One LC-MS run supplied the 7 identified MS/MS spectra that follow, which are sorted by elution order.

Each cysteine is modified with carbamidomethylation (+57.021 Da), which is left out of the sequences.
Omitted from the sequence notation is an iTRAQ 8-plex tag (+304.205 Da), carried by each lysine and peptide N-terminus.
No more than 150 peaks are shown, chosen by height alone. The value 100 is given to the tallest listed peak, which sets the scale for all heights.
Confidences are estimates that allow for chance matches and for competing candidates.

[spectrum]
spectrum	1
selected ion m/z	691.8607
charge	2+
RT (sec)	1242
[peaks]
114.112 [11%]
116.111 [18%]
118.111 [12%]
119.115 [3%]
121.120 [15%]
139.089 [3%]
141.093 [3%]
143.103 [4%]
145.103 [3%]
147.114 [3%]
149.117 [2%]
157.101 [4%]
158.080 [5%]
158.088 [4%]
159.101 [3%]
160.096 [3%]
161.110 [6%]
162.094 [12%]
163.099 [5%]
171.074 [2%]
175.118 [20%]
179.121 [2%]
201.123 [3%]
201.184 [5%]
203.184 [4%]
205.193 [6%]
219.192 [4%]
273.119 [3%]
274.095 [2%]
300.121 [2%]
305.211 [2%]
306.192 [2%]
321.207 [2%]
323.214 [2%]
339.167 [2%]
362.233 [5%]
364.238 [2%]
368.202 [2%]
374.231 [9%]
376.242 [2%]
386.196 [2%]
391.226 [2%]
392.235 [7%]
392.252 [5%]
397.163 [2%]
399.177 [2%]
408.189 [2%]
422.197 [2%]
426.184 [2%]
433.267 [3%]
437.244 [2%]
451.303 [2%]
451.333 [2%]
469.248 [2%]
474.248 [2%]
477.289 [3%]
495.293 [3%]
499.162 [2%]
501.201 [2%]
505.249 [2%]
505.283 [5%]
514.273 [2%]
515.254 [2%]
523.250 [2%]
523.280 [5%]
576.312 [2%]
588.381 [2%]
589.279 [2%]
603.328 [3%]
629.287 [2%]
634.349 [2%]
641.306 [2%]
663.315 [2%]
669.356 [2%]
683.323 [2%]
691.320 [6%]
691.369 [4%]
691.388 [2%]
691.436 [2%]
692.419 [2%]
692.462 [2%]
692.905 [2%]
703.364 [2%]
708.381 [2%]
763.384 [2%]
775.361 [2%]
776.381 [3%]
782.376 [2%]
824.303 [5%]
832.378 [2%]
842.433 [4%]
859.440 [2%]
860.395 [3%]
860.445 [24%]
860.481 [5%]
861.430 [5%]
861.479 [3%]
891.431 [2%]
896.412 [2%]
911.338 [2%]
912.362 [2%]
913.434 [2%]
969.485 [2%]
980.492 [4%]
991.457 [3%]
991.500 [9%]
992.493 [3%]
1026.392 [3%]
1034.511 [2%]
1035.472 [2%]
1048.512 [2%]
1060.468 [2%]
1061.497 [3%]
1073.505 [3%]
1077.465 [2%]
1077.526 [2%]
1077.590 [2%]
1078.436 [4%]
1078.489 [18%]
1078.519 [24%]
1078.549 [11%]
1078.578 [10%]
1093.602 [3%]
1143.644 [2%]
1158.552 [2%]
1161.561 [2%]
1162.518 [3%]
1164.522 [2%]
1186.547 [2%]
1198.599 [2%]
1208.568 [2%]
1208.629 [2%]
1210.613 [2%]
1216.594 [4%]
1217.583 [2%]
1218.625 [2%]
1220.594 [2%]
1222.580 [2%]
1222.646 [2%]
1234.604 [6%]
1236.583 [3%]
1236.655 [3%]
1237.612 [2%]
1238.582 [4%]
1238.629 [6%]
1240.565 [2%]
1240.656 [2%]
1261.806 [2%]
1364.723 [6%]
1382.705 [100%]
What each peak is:
y1: 175.118
y7: 763.384
y8: 860.445
y9: 991.500
b1: 392.252
b2: 523.280
b7: 980.492
b8: 1093.602
b9: 1208.629
y2-NH3: 273.119
y3-NH3: 386.196
y8-H2O: 842.433
b2-H2O: 505.283
b4-H2O: 703.364
a2: 495.293
tag ion: 305.211
reporter: 114.112
reporter: 116.111
reporter: 118.111
reporter: 119.115
reporter: 121.120
Proposed peptide: SMPTSTALDR (95%)
Bonds covered: 6 of 9; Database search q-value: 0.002; Protein: Phosphoglucomutase 5 (PGM5, A0ABI7ZEQ0)

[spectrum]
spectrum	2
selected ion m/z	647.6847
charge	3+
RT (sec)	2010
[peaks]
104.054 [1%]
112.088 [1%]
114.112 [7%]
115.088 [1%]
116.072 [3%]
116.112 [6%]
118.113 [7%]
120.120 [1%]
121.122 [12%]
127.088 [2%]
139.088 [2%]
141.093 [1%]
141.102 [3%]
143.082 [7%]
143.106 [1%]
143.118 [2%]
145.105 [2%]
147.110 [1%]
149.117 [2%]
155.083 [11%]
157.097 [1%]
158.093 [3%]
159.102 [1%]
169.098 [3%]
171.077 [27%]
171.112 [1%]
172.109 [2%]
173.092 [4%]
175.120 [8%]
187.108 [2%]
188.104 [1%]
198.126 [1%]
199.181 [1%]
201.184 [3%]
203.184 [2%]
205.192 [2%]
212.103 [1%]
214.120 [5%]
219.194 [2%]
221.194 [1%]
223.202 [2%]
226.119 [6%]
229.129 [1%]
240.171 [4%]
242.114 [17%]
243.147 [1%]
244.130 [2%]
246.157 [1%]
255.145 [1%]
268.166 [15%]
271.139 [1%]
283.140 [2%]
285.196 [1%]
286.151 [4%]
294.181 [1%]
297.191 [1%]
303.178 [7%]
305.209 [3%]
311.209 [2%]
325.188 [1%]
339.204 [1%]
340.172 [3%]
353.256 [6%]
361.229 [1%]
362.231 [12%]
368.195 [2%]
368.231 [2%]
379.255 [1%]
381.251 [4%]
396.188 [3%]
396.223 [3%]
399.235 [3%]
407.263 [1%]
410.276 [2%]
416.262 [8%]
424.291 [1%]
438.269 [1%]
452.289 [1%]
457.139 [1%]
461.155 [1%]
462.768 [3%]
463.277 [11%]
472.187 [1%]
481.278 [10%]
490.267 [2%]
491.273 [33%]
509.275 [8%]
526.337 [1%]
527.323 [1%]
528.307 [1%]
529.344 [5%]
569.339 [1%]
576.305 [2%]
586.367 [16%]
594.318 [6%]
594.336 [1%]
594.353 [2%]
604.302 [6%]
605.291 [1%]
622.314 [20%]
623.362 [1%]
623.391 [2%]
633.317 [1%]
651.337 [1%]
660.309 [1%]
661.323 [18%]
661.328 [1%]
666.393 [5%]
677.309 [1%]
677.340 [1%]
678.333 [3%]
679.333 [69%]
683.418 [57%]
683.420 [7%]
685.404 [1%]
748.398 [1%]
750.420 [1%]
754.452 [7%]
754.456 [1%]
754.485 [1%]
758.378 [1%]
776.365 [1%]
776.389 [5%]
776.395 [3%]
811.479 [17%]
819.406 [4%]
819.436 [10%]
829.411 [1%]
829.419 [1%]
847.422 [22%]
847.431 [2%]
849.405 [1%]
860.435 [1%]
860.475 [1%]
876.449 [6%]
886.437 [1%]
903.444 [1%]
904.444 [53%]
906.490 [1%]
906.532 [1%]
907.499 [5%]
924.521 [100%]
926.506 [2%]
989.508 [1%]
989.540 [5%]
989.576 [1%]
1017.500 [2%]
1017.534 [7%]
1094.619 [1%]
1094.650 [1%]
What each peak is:
y1: 175.120
y2: 246.157
y3: 303.178
y4: 416.262
y5: 529.344
y6: 586.367
y7: 683.420
y8: 754.452
y9: 811.479
y10: 924.521
y10++: 462.768
y12: 1094.650
b1: 362.231
b2: 491.273
b3: 622.314
b4: 679.333
b5: 776.389
b6: 847.431
b7: 904.444
b8: 1017.534
y1-NH3: 158.093
y2-NH3: 229.129
y3-NH3: 286.151
y4-NH3: 399.235
y6-NH3: 569.339
y7-NH3: 666.393
y10-NH3: 907.499
y14-NH3++: 623.362
b3-H2O: 604.302
b4-H2O: 661.323
b5-H2O: 758.378
b6-H2O: 829.419
b7-H2O: 886.437
a2: 463.277
a3: 594.318
a5: 748.398
a6: 819.436
a7: 876.449
a8: 989.540
internal GP-CO: 127.088
internal PA-CO: 141.102
internal P(ox)G-CO: 143.082
internal GI-CO: 143.118
internal GP: 155.083
internal PA: 169.098
internal P(ox)G: 171.077
internal GI: 171.112
internal GPA: 226.119
internal P(ox)GA: 242.114
internal PGL: 268.166
internal GPAG: 283.140
internal PAGI: 339.204
internal PGLI: 381.251
internal P(ox)GAPG: 396.188
internal PGLIG: 438.269
internal PAGIP(ox)G: 509.275
imm(M): 104.054
imm(R-NH3): 112.088
reporter: 114.112
reporter: 116.112
reporter: 118.113
reporter: 120.120
reporter: 121.122
Proposed peptide: GEMGPAGIP(ox)GAPGLIGAR (99%)
Bonds covered: 17 of 17; Protein: Collagen type III alpha 1 chain (COL3A1, A0ABI7YMF6)

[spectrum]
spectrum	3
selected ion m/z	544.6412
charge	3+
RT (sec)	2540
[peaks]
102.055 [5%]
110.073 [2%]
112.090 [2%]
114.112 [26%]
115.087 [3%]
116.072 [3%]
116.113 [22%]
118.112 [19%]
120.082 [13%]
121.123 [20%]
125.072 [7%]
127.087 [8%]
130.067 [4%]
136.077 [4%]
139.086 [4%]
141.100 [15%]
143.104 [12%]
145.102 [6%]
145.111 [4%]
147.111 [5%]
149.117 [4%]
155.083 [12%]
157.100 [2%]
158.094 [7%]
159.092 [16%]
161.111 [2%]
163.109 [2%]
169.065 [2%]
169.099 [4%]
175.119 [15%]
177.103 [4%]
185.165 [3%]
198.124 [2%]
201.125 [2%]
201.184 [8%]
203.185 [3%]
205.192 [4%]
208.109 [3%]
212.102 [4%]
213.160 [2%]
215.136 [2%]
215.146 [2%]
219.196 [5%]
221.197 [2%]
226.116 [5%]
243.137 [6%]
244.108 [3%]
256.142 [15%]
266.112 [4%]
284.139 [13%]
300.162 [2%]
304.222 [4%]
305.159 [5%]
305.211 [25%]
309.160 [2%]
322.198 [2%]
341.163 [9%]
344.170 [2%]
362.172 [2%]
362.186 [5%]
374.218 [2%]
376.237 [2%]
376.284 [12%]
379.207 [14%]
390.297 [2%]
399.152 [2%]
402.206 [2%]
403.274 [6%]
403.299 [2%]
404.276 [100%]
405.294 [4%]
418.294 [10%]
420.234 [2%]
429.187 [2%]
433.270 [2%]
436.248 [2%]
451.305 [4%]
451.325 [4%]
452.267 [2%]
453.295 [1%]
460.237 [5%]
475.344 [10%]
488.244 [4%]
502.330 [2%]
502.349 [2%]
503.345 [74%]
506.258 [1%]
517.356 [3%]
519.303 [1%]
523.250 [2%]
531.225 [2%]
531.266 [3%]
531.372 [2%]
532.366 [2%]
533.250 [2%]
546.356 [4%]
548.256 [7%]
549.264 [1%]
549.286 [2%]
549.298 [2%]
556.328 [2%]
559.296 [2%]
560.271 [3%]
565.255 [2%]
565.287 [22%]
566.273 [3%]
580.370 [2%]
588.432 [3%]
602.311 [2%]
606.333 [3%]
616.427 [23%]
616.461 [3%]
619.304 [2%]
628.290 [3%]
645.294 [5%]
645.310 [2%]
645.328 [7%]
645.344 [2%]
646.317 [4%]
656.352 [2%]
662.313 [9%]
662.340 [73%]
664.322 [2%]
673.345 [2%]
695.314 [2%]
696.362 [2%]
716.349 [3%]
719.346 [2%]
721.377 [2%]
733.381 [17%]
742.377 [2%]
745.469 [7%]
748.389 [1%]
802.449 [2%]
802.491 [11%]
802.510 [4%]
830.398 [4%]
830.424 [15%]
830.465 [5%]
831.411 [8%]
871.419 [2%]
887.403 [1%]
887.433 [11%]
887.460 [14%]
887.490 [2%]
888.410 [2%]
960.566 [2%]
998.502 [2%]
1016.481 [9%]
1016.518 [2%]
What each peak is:
y1: 175.119
y3: 379.207
y4: 565.287
y5: 662.340
y6: 733.381
y7: 830.424
y8: 887.460
y9: 1016.481
b1: 404.276
b2: 503.345
b3: 616.427
b4: 745.469
b5: 802.491
y1-NH3: 158.094
y2-NH3: 305.159
y3-NH3: 362.186
y4-NH3: 548.256
y5-NH3: 645.310
y6-NH3: 716.349
a1: 376.284
a2: 475.344
a3: 588.432
internal GPA: 226.116
internal WG: 244.108
internal PW-CO: 256.142
internal PW: 284.139
imm(E): 102.055
imm(W): 159.092
tag ion: 305.211
reporter: 114.112
reporter: 116.113
reporter: 118.112
reporter: 121.123
y4-NH3 13C: 549.264
Proposed peptide: VVLEGPAPWGFR (99%)
Bonds covered: 10 of 11; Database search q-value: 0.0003; Protein: PDZ and LIM domain protein 7 (PDLIM7, A0ABI7Y8F4)

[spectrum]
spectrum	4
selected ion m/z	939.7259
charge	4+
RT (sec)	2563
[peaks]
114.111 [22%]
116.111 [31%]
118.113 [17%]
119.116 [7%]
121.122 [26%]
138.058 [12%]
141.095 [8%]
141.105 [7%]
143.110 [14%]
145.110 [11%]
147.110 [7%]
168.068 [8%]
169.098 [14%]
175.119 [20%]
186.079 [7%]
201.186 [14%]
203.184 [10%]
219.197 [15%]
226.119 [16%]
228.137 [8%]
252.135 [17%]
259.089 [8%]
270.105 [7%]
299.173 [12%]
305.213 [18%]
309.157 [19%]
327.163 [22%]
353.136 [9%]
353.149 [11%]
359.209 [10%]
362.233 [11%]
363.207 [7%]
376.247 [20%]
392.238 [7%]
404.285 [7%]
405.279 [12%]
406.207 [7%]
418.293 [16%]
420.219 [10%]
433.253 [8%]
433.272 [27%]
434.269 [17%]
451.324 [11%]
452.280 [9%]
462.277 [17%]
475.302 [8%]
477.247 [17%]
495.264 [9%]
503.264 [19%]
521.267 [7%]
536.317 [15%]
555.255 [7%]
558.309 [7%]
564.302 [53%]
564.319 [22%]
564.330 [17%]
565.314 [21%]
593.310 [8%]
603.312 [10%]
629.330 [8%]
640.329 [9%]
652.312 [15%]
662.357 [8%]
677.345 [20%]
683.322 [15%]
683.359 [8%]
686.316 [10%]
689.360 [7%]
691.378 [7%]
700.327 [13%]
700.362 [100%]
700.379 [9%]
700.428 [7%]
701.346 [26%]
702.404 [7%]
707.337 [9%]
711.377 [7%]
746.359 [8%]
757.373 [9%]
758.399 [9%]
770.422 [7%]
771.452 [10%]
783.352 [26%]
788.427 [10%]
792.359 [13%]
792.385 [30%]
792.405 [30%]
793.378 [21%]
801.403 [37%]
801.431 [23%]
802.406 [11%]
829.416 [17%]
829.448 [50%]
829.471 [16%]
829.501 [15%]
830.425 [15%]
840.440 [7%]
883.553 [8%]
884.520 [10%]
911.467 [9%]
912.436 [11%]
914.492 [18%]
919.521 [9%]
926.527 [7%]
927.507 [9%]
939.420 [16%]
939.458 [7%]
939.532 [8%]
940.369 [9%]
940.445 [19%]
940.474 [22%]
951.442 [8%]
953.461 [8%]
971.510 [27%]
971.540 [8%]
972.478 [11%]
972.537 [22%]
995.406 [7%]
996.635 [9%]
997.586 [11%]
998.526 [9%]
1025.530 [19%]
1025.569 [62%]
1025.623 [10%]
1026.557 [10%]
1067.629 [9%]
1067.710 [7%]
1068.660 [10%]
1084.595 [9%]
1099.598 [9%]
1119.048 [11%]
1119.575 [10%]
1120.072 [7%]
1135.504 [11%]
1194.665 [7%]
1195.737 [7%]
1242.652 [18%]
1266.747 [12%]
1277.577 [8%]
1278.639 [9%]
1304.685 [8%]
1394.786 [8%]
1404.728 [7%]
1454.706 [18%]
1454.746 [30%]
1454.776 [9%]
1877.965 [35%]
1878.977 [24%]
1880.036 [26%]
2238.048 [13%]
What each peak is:
y1: 175.119
y5: 603.312
y6: 700.362
y7: 801.403
y8: 914.492
y9: 971.510
y10: 1084.595
y12: 1242.652
y14: 1454.746
y22++: 1119.048
b1: 362.233
b2: 433.272
b3: 564.319
b6: 829.448
b8: 1025.569
y6-NH3: 683.322
y9-H2O++: 477.247
a2: 405.279
a3: 536.317
internal PAG: 226.119
internal PPG: 252.135
internal PAGT: 327.163
internal PPGPAT: 521.267
internal PGPATM: 555.255
tag ion: 305.213
reporter: 114.111
reporter: 116.111
reporter: 118.113
reporter: 119.116
reporter: 121.122
y7 13C: 802.406
Proposed peptide: GAMPPAPVPAGTPAPPGPATMMPDGTLGLTPPTTER (90%)
Bonds covered: 15 of 35; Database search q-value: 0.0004; Protein: RRM domain-containing protein (NONO, A0ABI7X1L1)

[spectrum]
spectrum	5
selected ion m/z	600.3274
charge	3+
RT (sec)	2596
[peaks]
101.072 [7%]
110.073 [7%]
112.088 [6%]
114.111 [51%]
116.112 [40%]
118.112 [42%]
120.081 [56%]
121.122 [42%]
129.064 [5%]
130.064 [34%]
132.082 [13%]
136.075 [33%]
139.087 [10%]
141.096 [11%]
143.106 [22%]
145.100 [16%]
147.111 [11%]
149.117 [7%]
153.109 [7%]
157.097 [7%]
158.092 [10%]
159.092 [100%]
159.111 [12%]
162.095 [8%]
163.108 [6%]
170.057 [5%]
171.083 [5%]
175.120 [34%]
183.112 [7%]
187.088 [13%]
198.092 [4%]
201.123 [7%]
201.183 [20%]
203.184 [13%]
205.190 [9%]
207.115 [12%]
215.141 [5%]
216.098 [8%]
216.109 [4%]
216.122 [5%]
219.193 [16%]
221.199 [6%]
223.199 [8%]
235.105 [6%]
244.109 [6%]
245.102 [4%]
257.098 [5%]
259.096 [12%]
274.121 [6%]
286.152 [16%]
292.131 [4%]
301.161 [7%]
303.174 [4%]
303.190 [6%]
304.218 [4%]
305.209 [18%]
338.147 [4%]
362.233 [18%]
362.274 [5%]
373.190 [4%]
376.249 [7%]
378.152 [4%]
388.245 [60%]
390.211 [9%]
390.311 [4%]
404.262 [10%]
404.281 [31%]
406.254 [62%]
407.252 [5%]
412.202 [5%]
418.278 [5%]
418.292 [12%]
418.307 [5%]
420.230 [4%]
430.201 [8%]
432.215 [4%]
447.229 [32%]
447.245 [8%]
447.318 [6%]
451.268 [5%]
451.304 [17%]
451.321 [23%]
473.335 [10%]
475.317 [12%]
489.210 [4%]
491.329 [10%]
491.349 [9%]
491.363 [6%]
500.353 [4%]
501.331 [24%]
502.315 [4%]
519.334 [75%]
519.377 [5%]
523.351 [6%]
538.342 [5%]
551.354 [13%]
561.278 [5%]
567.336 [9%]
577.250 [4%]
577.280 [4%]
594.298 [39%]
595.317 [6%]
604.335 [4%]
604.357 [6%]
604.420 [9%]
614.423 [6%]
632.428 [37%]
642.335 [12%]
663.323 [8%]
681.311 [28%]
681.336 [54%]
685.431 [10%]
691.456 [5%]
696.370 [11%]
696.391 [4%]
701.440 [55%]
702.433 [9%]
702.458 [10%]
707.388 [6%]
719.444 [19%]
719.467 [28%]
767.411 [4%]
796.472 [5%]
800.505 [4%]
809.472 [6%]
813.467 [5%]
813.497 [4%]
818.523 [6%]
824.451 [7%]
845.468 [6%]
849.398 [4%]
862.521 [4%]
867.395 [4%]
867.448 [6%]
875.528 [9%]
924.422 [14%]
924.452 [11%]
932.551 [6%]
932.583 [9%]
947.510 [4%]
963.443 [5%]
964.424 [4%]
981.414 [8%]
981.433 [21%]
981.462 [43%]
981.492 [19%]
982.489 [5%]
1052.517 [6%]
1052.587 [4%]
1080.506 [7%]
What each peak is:
y1: 175.120
y2: 303.174
y3: 390.211
y4: 447.229
y5: 594.298
y6: 681.336
y7: 867.395
y8: 924.422
y9: 981.462
y10: 1080.506
b1: 406.254
b2: 519.334
b3: 632.428
b4: 719.467
b5: 818.523
b7: 932.583
y1-NH3: 158.092
y2-NH3: 286.152
y4-NH3: 430.201
y5-NH3: 577.280
y6-H2O: 663.323
y7-H2O: 849.398
y9-H2O: 963.443
y9-NH3: 964.424
b2-H2O: 501.331
b3-H2O: 614.423
b4-H2O: 701.440
b5-H2O: 800.505
a2: 491.349
internal VG: 157.097
internal LS-H2O: 183.112
internal LS: 201.123
internal SQ: 216.098
internal GW: 244.109
internal SFG: 292.131
imm(Q): 101.072
imm(R-NH3): 112.088
imm(W): 159.092
tag ion: 305.209
reporter: 114.111
reporter: 116.112
reporter: 118.112
reporter: 121.122
Proposed peptide: TLLSVGGWSFGSQR (99%)
Bonds covered: 13 of 13; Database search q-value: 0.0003; Protein: Chitinase-3-like protein 1 (CHI3L1, A0ABI7XJW8)

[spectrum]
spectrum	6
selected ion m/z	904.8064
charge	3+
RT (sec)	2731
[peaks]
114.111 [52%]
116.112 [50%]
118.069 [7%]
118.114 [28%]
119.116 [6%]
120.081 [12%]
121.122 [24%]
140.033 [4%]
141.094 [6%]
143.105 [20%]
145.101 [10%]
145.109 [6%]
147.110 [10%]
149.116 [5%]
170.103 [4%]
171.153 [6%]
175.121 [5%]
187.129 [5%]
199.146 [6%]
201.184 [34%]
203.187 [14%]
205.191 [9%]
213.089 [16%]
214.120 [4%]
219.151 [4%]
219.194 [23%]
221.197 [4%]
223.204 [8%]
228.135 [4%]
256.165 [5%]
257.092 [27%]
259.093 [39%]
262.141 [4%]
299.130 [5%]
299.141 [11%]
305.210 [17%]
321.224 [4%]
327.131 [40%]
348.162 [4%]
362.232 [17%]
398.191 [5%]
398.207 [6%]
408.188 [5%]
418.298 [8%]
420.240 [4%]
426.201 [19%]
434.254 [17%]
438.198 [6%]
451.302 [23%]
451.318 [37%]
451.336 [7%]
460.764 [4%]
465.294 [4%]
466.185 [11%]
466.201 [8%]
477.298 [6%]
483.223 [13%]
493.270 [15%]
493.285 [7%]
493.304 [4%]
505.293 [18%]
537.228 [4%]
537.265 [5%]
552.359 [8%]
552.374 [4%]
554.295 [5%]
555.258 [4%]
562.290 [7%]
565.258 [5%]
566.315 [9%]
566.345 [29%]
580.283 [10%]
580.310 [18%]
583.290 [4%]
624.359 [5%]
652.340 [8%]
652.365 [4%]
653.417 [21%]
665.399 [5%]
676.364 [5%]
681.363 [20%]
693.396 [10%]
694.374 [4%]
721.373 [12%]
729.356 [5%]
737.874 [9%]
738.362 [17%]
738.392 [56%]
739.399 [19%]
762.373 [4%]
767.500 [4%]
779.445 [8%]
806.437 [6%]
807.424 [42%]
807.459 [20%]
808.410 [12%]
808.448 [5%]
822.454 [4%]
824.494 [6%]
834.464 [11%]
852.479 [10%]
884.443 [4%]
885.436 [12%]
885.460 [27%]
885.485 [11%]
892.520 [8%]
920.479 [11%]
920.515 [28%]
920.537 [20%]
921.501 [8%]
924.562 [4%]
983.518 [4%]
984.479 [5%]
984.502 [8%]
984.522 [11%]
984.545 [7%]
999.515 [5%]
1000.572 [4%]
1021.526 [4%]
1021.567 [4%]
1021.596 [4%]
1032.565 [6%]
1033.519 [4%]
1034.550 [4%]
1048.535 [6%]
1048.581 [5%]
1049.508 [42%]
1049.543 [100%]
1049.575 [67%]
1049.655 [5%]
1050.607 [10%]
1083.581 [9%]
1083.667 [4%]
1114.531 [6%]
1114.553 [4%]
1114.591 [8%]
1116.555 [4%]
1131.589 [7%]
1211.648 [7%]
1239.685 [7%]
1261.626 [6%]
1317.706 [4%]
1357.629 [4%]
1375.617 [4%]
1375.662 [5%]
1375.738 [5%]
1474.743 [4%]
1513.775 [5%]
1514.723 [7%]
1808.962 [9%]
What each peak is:
y1: 451.318
y2: 566.345
b1: 362.232
b2: 493.270
b3: 580.310
b4: 693.396
b5: 807.424
b6: 920.515
b7: 1049.575
b9: 1261.626
b10: 1375.662
b11: 1474.743
b3-H2O: 562.290
b12-H2O: 1513.775
b12-NH3: 1514.723
a6: 892.520
a7: 1021.567
internal VGV: 256.165
internal PDN: 327.131
tag ion: 305.210
reporter: 114.111
reporter: 116.112
reporter: 118.114
reporter: 119.116
reporter: 121.122
Proposed peptide: GMSLNLEPDNVGVVVFGNDK (90%)
Bonds covered: 12 of 19; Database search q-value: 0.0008; Protein: ATP synthase subunit alpha (ATP5F1A, A0ABI7YD11)

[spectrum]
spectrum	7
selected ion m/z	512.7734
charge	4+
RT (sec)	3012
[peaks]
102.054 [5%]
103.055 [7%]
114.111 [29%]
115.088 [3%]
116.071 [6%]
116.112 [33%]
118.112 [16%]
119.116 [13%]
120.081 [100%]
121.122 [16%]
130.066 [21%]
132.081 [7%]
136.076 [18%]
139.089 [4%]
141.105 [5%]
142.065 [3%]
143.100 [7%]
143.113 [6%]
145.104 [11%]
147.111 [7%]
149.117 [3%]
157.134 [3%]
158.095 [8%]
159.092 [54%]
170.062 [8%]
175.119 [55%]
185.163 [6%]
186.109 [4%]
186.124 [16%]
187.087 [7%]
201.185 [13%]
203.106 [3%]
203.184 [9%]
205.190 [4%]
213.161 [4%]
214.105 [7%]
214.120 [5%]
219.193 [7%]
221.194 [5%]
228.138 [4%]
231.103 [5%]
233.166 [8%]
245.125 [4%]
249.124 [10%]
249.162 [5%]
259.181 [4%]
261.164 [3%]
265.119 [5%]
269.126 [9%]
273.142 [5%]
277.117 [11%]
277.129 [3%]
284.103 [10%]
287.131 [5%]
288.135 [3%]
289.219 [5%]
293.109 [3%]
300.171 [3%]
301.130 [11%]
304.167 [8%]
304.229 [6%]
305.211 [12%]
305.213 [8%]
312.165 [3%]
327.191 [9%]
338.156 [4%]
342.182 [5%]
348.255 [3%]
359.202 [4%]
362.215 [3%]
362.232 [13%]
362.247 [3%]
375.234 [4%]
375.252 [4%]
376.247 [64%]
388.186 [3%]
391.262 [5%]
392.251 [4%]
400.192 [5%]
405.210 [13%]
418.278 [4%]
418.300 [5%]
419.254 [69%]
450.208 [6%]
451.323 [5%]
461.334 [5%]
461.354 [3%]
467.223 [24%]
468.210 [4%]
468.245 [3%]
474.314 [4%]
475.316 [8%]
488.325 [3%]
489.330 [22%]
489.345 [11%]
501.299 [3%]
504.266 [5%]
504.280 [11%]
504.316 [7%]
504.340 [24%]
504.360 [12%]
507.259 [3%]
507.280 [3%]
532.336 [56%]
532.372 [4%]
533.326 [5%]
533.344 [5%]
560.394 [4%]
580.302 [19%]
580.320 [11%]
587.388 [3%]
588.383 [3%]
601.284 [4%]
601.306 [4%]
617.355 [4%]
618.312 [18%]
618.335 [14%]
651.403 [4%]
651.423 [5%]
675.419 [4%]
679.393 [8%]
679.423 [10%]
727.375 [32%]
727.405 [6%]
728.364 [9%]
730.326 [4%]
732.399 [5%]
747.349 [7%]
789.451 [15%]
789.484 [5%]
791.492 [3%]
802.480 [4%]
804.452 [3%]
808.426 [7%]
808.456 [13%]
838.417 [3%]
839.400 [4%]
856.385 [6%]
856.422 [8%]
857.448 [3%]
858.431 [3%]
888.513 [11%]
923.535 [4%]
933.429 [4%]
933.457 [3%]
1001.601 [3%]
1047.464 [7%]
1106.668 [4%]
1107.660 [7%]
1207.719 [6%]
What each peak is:
y1: 175.119
y2: 304.167
y3: 405.210
y3++: 203.106
y4: 504.280
y5: 618.312
y6: 747.349
y7: 933.429
y7++: 467.223
y8: 1047.464
b1: 376.247
b2: 489.330
b3: 675.419
b4: 789.451
b5: 888.513
b6: 1001.601
y1-NH3: 158.095
y2-NH3: 287.131
y3-NH3: 388.186
y5-NH3: 601.284
y6-NH3: 730.326
a1: 348.255
a2: 461.334
imm(E): 102.054
imm(W): 159.092
tag ion: 305.211
reporter: 114.111
reporter: 116.112
reporter: 118.112
reporter: 119.116
reporter: 121.122
Proposed peptide: AIWNVINWENVTER (99%)
Bonds covered: 13 of 13; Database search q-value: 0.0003; Protein: Superoxide dismutase (SOD2, A0ABI7Z3P6)

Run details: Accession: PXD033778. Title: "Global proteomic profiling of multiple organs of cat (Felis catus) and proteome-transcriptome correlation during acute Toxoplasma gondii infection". Sample source (organism): Felis catus. The sample: time: 7 days post-infection. Digestion of the proteins employed trypsin. The measurements were made on TripleTOF 5600.